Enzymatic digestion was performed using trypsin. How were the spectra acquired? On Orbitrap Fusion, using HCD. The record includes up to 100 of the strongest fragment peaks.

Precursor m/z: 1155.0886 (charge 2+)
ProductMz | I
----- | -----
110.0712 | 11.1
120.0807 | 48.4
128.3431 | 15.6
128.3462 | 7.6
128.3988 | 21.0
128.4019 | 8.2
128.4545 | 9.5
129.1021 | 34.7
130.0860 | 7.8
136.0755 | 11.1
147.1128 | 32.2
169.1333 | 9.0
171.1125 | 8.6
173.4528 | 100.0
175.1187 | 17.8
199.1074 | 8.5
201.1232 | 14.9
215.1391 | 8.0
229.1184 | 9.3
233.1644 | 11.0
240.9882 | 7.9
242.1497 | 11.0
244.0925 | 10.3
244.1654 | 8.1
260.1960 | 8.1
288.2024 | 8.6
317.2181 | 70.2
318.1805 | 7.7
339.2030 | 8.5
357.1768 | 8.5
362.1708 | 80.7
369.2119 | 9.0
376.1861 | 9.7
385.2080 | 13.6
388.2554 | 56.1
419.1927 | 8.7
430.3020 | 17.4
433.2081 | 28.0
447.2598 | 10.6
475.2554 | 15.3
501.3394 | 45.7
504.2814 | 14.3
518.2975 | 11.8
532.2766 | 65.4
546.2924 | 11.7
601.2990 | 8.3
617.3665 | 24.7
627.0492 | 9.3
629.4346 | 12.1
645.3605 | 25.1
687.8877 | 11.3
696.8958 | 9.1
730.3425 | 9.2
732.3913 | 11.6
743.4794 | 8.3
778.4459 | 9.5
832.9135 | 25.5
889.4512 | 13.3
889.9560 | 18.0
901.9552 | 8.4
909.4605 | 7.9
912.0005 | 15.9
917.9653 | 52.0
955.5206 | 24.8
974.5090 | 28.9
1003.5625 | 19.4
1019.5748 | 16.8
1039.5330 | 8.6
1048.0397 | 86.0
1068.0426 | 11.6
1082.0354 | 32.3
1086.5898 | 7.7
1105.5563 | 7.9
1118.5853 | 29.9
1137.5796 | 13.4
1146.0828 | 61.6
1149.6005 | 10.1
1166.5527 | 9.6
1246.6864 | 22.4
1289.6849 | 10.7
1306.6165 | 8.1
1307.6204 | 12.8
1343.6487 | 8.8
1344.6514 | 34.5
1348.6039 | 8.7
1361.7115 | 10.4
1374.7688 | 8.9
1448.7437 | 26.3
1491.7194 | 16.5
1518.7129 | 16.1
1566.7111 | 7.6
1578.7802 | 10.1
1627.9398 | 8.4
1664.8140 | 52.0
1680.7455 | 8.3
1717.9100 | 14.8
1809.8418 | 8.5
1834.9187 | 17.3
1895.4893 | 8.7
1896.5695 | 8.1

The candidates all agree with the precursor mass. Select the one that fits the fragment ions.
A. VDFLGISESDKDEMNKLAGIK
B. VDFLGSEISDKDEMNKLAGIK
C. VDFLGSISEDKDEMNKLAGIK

VDFLGISESDKDEMNKLAGIK, labeled A.

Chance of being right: 99%
Fragment assignments: 147.11 [y1], 260.20 [y2], 317.22 [y3], 388.26 [y4], 501.34 [y5], 629.43 [y6], 743.48 [y7], 1003.56 [y9], 1118.59 [y10], 1246.69 [y11], 1361.71 [y12], 1448.74 [y13], 1664.81 [y15], 832.91 [y15(2+)], 889.45 [y16(2+)], 1834.92 [y17], 917.97 [y17(2+)], 974.51 [y18(2+)], 1048.04 [y19(2+)], 1105.56 [y20(2+)], 362.17 [b3], 475.26 [b4], 532.28 [b5], 645.36 [b6], 732.39 [b7], 1306.62 [b12], 1566.71 [b14], 1680.75 [b15], 1082.04 [b20(2+)], 129.10 [y1-H2O], 130.09 [y1-NH3], 909.46 [y17-NH3(2+)], 1039.53 [y19-NH3(2+)], 447.26 [a4], 504.28 [a5], 617.37 [a6], 1146.08 [parent-H2O(2+)], 171.11 [LG internal], 201.12 [IS internal], 242.15 [LAG internal], 318.18 [FLG internal], 376.19 [DFL internal], 433.21 [DFLG internal], 120.08 [imm F], 889.96 [y16(2+) isotope], 1307.62 [b12 isotope]